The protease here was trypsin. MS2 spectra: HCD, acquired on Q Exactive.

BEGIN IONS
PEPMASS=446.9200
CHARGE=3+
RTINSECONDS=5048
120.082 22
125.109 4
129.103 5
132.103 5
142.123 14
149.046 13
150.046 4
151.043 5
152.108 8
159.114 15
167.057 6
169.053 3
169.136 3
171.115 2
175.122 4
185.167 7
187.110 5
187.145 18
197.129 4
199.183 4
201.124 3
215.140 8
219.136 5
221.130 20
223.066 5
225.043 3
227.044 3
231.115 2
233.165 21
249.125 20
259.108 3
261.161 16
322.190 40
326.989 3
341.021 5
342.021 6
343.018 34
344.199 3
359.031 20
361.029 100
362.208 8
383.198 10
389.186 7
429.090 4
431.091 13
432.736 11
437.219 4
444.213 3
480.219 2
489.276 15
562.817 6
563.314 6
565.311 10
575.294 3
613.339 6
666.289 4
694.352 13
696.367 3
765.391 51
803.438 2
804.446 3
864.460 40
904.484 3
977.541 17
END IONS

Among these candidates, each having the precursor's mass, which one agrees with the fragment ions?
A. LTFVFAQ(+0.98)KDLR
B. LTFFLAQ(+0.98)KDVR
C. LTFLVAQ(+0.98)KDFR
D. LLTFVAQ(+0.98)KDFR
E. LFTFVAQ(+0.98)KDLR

Pick C, LTFLVAQ(+0.98)KDFR. Number of matched b and y ions: 7 for A, 7 for B, 15 for C, 10 for D and 6 for E.

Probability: 99%
Identified fragments:
- 120.08: imm. F
- 171.12: VA internal
- 175.12: y1
- 187.15: a2
- 197.13: b2-H2O
- 215.14: b2
- 221.13: TF-CO internal
- 231.12: TF-H2O internal
- 233.17: FL-CO internal
- 249.13: TF internal
- 261.16: FL internal
- 322.19: y2
- 344.20: b3-H2O
- 362.21: b3
- 383.20: y6^2
- 432.74: y7^2
- 437.22: y3
- 444.21: AQ(+0.98)KD internal
- 489.28: y8^2
- 562.82: y9^2
- 563.31: y9^2 iso1
- 565.31: y4
- 613.34: y10^2
- 694.35: y5
- 765.39: y6
- 864.46: y7
- 977.54: y8